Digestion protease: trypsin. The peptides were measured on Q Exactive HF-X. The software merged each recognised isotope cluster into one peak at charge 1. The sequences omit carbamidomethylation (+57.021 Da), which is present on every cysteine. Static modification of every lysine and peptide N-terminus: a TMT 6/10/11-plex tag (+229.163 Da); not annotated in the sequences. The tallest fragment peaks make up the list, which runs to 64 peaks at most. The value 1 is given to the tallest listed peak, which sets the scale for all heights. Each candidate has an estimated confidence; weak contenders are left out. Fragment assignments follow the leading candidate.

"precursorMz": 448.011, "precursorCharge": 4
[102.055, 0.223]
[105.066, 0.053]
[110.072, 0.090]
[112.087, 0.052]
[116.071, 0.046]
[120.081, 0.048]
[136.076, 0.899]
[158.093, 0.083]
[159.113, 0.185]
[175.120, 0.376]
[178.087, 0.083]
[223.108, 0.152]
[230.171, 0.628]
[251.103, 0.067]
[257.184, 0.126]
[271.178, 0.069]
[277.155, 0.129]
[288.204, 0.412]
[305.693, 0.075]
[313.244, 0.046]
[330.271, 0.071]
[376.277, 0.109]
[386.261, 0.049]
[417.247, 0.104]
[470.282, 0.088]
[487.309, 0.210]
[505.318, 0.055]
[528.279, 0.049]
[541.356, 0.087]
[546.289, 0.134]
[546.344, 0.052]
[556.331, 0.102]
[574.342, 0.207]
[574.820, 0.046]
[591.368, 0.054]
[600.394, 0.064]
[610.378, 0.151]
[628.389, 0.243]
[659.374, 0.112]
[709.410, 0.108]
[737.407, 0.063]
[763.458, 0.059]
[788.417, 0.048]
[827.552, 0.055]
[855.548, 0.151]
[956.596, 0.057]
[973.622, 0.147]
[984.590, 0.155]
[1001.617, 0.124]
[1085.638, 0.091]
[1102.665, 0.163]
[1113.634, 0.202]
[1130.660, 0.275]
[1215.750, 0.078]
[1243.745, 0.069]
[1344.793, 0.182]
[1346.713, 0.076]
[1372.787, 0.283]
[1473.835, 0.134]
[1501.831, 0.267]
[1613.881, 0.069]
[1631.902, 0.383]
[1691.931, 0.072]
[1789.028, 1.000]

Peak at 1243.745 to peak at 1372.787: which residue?
A gap of 129.042 fits glutamate (E), residue mass 129.043.

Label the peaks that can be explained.
precursor at 1789.028 | intact tag at 230.171 | y2 at 288.204 | y1 at 175.120 | b7 at 1372.787 | b5 at 1130.660 | b8 at 1501.831 | imm. E at 102.055 | b5-NH3 at 1113.634 | a7 at 1344.793 | a5 at 1102.665 | b4-NH3 at 984.590 | b3-NH3 at 855.548 | a4 at 973.622 | a8 at 1473.835 | y4 at 546.289 | b4 at 1001.617 | y5 at 659.374 | y3 at 417.247 | y1-NH3 at 158.093 | a6 at 1215.750 | y2-NH3 at 271.178 | b6 at 1243.745 | imm. R-NH3 at 112.087 | y4-H2O at 528.279 | y6 at 788.417

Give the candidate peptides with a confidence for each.
REKEELEEIR
Certainty: near certain
Close rivals: nothing close

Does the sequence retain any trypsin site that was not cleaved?
2: after R1 and K3.

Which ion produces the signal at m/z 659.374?
That's y5 at m/z 659.374, in other words the last 5 residues (LEEIR), charge 1+.

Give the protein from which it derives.
RNA-binding protein 25 (RBM25, P49756), residues 538 to 547.

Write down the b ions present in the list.
b4, b5, b6, b7 and b8.